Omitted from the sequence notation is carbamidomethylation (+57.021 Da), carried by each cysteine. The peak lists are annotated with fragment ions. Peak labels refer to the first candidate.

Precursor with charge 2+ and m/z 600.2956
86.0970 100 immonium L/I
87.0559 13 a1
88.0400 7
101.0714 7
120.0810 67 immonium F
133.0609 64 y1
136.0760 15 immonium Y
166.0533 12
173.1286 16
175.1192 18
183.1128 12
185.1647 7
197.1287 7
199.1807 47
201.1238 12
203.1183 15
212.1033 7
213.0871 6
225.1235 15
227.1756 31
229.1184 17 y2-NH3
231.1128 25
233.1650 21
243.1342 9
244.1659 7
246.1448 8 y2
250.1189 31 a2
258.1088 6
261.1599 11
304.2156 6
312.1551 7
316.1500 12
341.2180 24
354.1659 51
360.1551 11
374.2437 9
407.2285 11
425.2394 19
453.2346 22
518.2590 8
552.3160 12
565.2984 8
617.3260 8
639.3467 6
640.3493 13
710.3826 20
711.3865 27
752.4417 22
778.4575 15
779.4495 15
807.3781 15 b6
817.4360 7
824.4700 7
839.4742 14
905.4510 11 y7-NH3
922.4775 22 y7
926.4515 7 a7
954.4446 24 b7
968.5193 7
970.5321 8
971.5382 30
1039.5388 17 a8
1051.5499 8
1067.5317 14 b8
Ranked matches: {"NYFRPEFLN": "fairly high, 95%"}
Modifications: none
Monoisotopic mass: 1198.5771 Da
Backbone bonds with an ion: 4 of 8
Organism: Synechocystis sp.
Peptide ends: one end was not made by the enzyme
Stretches of unproven order: N1-Y2, F3-E6

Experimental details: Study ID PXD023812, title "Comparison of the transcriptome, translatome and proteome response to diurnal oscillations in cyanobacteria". Organism(s): Synechocystis sp. PCC 6803 substr. GT-I. The sample: strain: PCC 6803 substrain GT-I; material: cells; medium: BG-11; setting: turbidostat photobioreactor, artificial day-night light regime, 7% CO2. For digestion, trypsin was used. MS2 spectra: HCD, acquired on Q Exactive HF.